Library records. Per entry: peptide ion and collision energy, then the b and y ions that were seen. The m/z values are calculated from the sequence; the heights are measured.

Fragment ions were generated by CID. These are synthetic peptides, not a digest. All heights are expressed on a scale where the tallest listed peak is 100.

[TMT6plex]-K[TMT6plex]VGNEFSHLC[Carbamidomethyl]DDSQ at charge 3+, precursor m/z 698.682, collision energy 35
234.1084 2 y2
429.2841 4 b4 2+
437.6716 2 y7 2+
481.1876 4 y8 2+
493.8054 15 b5 2+
567.3396 24 b6 2+
587.4281 4 b1
610.8556 28 b7 2+
624.1930 15 y5
679.3851 100 b8 2+
735.9271 74 b9 2+
737.2770 13 y6
815.9424 17 b10 2+
857.5609 2 b4
873.4559 22 b11 2+
874.3359 9 y7
930.9694 41 b12 2+
961.3680 7 y8
974.4854 17 b13 2+
1220.7040 4 b7

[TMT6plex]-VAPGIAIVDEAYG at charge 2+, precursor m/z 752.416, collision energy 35
329.2386 43 b1
400.2757 71 b2
554.3500 29 b4
653.2777 43 y6
667.4340 43 b5
837.3989 14 y8
851.5552 100 b7
950.6236 100 b8
1104.5571 57 y11
1175.5942 57 y12
1194.6931 14 b10
1265.7302 43 b11

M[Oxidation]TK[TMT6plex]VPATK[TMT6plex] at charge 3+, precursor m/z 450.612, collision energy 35
249.0903 5 b2
274.6839 3 y3 2+
303.6778 14 b3 2+
323.2103 47 y4 2+
353.2120 100 b4 2+
372.7445 3 y5 2+
376.2757 11 y1
401.7383 11 b5 2+
437.2569 19 b6 2+
477.3234 16 y2
487.7808 3 b7 2+
548.3605 3 y3
551.3734 3 y6 2+
601.8973 1 y7 2+
606.3483 3 b3
645.4133 62 y4
705.4167 16 b4
744.4817 5 y5

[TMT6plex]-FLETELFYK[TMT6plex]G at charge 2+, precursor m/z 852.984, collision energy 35
377.2386 28 b1
433.2972 18 y2
490.3227 22 b2
596.3605 34 y3
619.3653 48 b3
720.4130 20 b4
743.4290 38 y4
815.4683 100 b9 2+
856.5130 24 y5
962.5396 38 b6
985.5556 18 y6
1086.6033 46 y7
1109.6080 33 b7
1215.6459 26 y8
1272.6714 14 b8
1328.7300 28 y9

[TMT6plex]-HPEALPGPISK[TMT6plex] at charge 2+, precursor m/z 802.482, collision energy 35
367.2291 41 b1
376.2757 4 y1
414.2631 1 y6 2+
463.3078 11 y2
464.2819 2 b2
576.3918 1 y3
593.3245 13 b3
619.3713 4 y10 2+
664.3616 20 b4
673.4446 10 y4
730.4661 7 y5
777.4457 56 b5
827.5188 100 y6
874.4984 2 b6
931.5199 3 b7
940.6029 10 y7
1011.6400 13 y8
1140.6826 2 y9
1141.6567 5 b9
1228.6887 1 b10
1237.7354 81 y10